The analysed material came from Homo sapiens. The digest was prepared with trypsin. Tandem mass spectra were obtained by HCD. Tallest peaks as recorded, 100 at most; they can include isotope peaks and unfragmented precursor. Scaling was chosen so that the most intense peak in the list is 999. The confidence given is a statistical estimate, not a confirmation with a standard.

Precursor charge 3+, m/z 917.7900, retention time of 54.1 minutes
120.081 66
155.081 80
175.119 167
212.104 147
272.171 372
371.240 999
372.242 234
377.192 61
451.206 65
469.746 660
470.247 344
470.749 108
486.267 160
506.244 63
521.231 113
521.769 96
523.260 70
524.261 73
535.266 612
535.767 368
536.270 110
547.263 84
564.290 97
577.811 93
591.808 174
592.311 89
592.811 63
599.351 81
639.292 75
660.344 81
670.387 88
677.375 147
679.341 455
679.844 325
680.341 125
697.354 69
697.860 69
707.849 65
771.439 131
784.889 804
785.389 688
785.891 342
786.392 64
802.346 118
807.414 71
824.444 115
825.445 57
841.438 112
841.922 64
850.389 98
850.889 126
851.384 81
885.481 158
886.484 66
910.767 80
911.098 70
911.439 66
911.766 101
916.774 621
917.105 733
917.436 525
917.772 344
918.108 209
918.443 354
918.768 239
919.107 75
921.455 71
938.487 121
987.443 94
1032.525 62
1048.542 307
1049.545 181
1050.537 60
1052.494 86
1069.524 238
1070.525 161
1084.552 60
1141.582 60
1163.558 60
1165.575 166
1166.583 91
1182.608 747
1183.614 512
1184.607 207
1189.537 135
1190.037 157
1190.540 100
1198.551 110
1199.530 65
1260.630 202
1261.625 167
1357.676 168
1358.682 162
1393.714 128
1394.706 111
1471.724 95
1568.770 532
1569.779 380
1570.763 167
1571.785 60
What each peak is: y(3) (371.240), y(15)++ (784.889), y(15)++ isotope (785.389), y(15) (1568.770), y(12)++ (679.341), y(15) isotope (1569.779), y(2) (272.171), y(15)++ 2nd isotope (785.891), y(12)++ isotope (679.844), y(9) (1048.542), y(3) isotope (372.242), y(11) (1260.630), y(9) isotope (1049.545), y(12) (1357.676), y(1) (175.119), y(11) isotope (1261.625), b(10)-H2O (1165.575), y(12) isotope (1358.682), y(4) (486.267), y(8) (885.481), internal PGG (212.104), y(7) (771.439), y(12)++ 2nd isotope (680.341), y(16)++ (841.438), y(14) (1471.724), b(10)-H2O isotope (1166.583), y(6) (670.387), b(9)-H2O (1052.494), b(5)-H2O (547.263), b(6)-H2O (660.344), y(5) (599.351), internal PG (155.081), b(8)-H2O (921.455), b(7)-H2O (807.414), y(8) isotope (886.484), imm. F (120.081), y(13)++ (707.849), y(15)++ 3rd isotope (786.392), internal LFNM (506.244), y(21)-H2O++ (1141.582)
Candidates:
1. (+42.01)-GTNHLLFNMLPGGPPDYNTALDVPR (0.99)
PTMs: acetylation on the N-terminus; Chemical formula: C123H187N33O37S; Monoisotopic mass: 2750.3486 Da; Explained intensity: 44%; Bond coverage: 15 of 24; Order taken from the database: G1-M9, P15-D16